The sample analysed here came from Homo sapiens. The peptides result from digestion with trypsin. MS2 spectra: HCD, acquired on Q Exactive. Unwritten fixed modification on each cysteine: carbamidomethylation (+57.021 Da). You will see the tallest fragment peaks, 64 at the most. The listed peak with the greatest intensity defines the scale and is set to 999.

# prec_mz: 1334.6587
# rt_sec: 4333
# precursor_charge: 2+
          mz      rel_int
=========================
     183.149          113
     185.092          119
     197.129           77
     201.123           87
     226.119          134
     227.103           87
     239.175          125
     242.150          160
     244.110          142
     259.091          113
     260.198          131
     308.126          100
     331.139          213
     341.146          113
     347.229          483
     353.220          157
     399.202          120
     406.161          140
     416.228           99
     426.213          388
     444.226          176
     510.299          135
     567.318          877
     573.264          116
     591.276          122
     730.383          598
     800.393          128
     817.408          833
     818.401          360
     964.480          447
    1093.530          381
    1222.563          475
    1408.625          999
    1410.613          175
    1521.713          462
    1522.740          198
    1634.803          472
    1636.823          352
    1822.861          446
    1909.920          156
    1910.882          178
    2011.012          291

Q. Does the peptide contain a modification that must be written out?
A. No, nothing to report.

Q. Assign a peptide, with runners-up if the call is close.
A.
* IGWSLTTSGMLLGEEEFSYGYSLK 90%

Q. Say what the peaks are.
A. 201.123 [int SL], 244.110 [int GW], 259.091 [int EE], 260.198 [y2], 308.126 [int SYG], 331.139 [int GWS], 347.229 [y3], 406.161 [int EEF], 416.228 [a4], 426.213 [b4-H2O], 444.226 [b4], 510.299 [y4], 567.318 [y5], 730.383 [y6], 800.393 [y7-NH3], 817.408 [y7], 964.480 [y8], 1093.530 [y9], 1222.563 [y10], 1408.625 [y12], 1521.713 [y13], 1634.803 [y14], 1822.861 [y16], 1909.920 [y17]

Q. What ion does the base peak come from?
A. Ion y12 is the peak at m/z 1408.625: the last 12 residues (GEEEFSYGYSLK), charge 1+.